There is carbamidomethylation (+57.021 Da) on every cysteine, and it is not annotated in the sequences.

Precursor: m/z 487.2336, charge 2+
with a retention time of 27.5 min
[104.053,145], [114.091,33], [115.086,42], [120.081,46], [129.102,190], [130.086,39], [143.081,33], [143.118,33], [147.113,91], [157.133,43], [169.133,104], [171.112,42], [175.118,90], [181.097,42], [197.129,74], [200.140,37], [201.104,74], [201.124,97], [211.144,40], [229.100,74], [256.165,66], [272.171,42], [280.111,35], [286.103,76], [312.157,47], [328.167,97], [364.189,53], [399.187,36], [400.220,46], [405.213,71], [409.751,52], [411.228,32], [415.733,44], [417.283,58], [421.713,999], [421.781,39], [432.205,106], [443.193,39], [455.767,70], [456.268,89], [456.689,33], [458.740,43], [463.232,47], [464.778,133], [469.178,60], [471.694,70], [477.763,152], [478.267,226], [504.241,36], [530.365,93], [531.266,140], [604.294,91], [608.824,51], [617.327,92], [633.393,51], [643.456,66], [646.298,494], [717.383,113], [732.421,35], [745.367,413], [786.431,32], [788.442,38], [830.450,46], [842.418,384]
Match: MPVDVCPR
Match probability: 0.99
Formula: C40H68N12O12S2
Precursor error: +0.6 ppm
Share of listed intensity explained: 52%
Bonds covered: 7 of 7
Residues whose order the peaks leave open: none
Identified fragments: y1 175.12 | y2 272.17 | y3 432.21 | y4 531.27 | y5 646.30 | y6 745.37 | y7 842.42 | y7++ 421.71 | b2 229.10 | b3 328.17 | b4 443.19 | a2 201.10 | int PV-CO 169.13 | int PV 197.13 | int PVD 312.16 | imm(M) 104.05

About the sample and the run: Recorded for this sample: run type: standard. These are HCD spectra. Origin: chemical peptide synthesis.